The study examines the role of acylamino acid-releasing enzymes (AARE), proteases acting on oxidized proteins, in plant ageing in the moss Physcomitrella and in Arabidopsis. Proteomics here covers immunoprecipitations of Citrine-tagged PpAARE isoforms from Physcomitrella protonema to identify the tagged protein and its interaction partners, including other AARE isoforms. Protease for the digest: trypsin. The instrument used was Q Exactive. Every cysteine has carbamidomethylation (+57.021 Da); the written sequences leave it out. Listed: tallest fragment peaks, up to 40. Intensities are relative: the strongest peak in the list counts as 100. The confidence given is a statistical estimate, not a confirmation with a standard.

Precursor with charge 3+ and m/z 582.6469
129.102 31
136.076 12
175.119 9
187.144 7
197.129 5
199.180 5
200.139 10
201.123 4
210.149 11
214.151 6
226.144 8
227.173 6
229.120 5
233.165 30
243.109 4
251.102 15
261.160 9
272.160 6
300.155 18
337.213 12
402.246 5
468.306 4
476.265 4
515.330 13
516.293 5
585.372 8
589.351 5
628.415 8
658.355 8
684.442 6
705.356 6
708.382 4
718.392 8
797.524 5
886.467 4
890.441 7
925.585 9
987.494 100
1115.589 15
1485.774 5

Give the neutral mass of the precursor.
M = (m/z − 1.00728) × 3 = 1744.919 Da.

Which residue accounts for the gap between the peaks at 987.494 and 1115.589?
The step is 128.095; lysine (K) has residue mass 128.095 and matches it.

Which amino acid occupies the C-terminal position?
It is arginine (R).

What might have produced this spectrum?
FLADLAKPGDEIMVAR
How sure: near certain, 99%

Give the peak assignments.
{"y(1)": 175.119, "y(4)": 476.265, "y(5)": 589.351, "y(6)": 718.392, "y(8)": 890.441, "y(9)": 987.494, "y(10)": 1115.589, "y(14)": 1485.774, "b(2)": 261.160, "a(2)": 233.165, "AK internal": 200.139, "DL-CO internal": 201.123, "DL internal": 229.120, "LAD internal": 300.155}

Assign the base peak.
The ion y(9) accounts for m/z 987.494: the last 9 residues (PGDEIMVAR), charge 1+.